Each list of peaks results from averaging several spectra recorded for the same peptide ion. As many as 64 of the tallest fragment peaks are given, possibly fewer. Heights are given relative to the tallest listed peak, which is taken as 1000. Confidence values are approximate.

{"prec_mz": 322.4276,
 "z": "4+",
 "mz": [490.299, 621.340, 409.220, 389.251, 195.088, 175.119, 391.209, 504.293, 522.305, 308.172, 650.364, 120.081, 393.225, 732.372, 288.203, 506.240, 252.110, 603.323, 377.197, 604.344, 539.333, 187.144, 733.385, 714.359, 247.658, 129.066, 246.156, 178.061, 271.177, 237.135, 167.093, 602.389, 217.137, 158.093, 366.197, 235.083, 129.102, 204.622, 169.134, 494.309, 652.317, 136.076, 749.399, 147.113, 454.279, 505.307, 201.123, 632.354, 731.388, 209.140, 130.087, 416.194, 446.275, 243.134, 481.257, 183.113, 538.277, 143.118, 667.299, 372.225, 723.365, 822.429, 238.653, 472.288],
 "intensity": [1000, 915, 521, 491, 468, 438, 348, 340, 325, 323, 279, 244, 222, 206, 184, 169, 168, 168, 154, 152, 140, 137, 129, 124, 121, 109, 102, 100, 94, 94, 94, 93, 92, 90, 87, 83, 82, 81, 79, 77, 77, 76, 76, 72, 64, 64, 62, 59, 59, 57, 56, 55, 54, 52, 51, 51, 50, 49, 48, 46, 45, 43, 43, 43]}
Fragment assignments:
y1 175.119
y2 288.203
y3 389.251
y4 490.299
b2 195.088
b3 308.172
b4 409.220
b5 522.305
b6 650.364
y1-NH3 158.093
y2-NH3 271.177
y3-NH3 372.225
y4-H2O 472.288
y8-H2O 2+ 481.257
b4-H2O 391.209
b5-H2O 504.293
b6-H2O 632.354
a2 167.093
a5 494.309
Match: GHLTLQM(+15.99)TTLR
Match confidence: 99%
Also possible: -
Modifications: oxidation on M7
Theoretical neutral mass: 1285.6813 Da
Explained intensity: 50%
Bonds covered: 9 of 10
Protein: Phenylalanine--tRNA ligase alpha subunit (pheS, P08312)

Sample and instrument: In terms of species, the sample is from Escherichia coli. MS/MS fragmentation: HCD.